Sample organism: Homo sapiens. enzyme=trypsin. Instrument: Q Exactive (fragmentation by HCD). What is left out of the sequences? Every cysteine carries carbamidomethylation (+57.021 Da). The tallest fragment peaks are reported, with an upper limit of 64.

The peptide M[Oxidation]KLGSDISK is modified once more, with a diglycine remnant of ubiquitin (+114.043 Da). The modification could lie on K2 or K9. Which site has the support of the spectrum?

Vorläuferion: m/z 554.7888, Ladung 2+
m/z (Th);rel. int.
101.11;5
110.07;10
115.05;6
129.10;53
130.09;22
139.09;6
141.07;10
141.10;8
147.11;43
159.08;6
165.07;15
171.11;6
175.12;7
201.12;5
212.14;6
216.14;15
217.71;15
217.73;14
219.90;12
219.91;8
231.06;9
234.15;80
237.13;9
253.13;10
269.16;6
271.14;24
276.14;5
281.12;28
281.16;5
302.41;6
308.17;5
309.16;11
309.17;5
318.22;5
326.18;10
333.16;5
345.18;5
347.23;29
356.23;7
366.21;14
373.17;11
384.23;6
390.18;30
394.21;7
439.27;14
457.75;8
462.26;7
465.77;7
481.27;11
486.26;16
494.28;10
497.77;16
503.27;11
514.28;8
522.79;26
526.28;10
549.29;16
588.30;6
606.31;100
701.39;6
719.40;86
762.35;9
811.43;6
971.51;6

The ions y2 at 234.15, y6 at 606.31 and y7 at 719.40 fit K2 and not K9. The modified residue is K2: M[Oxidation]K[GG]LGSDISK.

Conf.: very high, 99%
Matched peaks: immonium K at 101.11; y1-H2O at 129.10; y1-NH3 at 130.09; y1 at 147.11; int LG at 171.11; int IS at 201.12; y2-H2O at 216.14; y2 at 234.15; b2-CH4SO at 326.18; y3 at 347.23; int K[GG]L at 356.23; int LGSD at 373.17; b2 at 390.18; b3-CH4SO at 439.27; y4 at 462.26; y8(2+) at 481.27; b3 at 503.27; prec-CH4SO(2+) at 522.79; y5 at 549.29; y6-H2O at 588.30; y6 at 606.31; y7-H2O at 701.39; y7 at 719.40; b6 at 762.35; b7-CH4SO at 811.43